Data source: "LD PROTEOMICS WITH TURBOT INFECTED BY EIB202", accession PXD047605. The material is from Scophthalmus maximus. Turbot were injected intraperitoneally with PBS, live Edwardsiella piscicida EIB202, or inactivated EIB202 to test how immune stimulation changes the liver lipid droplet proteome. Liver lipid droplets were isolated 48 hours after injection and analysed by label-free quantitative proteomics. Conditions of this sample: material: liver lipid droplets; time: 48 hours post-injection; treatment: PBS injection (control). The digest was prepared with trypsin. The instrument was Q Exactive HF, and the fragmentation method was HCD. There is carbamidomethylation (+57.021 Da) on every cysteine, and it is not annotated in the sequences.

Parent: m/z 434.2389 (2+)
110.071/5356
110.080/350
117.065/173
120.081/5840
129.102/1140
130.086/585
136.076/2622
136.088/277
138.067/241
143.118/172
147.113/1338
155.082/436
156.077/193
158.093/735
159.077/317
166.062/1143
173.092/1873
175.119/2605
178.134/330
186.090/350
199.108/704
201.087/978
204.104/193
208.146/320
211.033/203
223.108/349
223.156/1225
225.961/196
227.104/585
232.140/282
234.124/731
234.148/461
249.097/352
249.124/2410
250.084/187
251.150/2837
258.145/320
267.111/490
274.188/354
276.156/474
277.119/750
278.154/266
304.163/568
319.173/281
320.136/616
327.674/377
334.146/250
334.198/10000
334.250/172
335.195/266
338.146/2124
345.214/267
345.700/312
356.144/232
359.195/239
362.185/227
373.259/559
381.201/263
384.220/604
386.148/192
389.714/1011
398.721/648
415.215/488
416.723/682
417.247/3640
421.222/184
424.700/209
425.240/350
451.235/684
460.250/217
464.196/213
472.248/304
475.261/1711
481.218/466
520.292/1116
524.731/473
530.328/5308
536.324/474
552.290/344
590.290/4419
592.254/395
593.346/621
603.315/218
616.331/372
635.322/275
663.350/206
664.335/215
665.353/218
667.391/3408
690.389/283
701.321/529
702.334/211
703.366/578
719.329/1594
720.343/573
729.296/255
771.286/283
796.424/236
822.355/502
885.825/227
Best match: AEHLLER (99%)
PTMs: none | Molecular formula: C37H62N12O12 | Precursor mass error: +2.6 ppm | Backbone bonds with an ion: 6 of 6 | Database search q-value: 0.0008 | Residues the ladder does not order: none
Fragment annotation: y5++ (334.198), H immonium (110.071), y4 (530.328), y3 (417.247), y5 (667.391), int. HL (251.150), y1 (175.119), b3 (338.146), a2 (173.092), int. HL-CO (223.156), y6-H2O++ (389.714), b2 (201.087), y1-NH3 (158.093), b4 (451.235), y6++ (398.721), b3-H2O (320.136), y2 (304.163), int. EH (267.111), int. EH-H2O (249.097), p-H2O++ (425.240), y6 (796.424)